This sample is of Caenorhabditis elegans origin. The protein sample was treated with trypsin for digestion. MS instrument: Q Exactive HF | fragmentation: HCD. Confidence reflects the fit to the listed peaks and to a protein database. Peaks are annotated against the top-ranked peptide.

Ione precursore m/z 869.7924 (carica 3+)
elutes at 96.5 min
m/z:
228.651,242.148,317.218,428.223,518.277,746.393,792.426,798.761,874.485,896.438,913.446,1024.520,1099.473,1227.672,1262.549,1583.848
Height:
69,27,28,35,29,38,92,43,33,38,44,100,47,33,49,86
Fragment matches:
  428.223 b(4)
  518.277 y(4)
  746.393 y(6)
  792.426 y(14)(2+)
  874.485 y(7)
  1024.520 b(10)
  1583.848 y(14)
Likeliest peptide: VDGRPGENAKPVDLDAVKVELEEK (confidence 90%)
Precursor error: +0.1 ppm; Intensity explained: 52%; Source protein: Pyruvate carboxylase 1 (pyc-1, O17732); Taxon: Caenorhabditis elegans; Residues the ladder does not order: V1-R4, P5-K10, P11-V17, V19-E20, L21-K24